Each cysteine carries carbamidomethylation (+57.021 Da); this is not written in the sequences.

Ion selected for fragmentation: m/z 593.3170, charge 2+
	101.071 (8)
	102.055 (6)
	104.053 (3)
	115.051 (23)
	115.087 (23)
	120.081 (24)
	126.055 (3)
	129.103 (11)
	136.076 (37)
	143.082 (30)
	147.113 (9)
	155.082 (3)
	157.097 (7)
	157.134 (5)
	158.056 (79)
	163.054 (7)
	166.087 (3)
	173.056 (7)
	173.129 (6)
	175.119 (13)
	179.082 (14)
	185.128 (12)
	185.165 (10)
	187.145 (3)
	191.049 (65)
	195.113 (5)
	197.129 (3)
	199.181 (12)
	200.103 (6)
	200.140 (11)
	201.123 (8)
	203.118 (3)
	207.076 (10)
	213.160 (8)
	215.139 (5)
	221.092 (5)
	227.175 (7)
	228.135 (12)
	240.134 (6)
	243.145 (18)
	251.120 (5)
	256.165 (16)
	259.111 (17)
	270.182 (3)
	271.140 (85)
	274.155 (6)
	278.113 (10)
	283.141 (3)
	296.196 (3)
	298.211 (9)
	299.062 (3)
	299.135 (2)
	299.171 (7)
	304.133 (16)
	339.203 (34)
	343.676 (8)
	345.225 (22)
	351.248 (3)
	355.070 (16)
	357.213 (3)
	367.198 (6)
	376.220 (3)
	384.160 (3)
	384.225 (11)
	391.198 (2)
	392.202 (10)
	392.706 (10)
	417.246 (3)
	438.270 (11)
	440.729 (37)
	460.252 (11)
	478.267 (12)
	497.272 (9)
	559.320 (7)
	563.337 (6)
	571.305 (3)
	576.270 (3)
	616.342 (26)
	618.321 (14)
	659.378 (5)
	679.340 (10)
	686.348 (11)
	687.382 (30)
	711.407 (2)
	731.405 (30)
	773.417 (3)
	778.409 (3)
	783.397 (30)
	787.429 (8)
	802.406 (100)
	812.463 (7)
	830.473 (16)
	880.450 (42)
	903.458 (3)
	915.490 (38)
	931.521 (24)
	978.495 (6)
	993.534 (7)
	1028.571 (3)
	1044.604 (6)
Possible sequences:
#1 (+43.01)-NLIDAGVDGLR	0.99
Modifications: carbamylation on the N-terminus
Formula: C49H84N16O18
Explained intensity: 34%
Backbone bonds with an ion: 9 of 10
Taxon: Homo sapiens
Neutral mass: 1184.619 Da
Residues whose order the peaks leave open: G9-L10
Marked peaks:
802.406 → y(8)
271.140 → b(2)
158.056 → b(1)
915.490 → y(9)
687.382 → y(7)
616.342 → y(6)
345.225 → y(3)
243.145 → a(2)
175.119 → y(1)
228.135 → int. AGV
384.225 → b(3)
460.252 → y(4)
392.706 → y(8)-H2O(2+)
559.320 → y(5)
367.198 → b(3)-NH3
1028.571 → y(10)

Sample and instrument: The sample was sourced from Homo sapiens. Experimental condition: material: cells; strain: 143B.TK- and its rho0 derivative (mixed); method: SILAC labelling, Q Exactive; silac mix: rho0 cells versus parental 143B.TK- cells. The proteins had been digested by trypsin. The spectra were recorded with HCD fragmentation.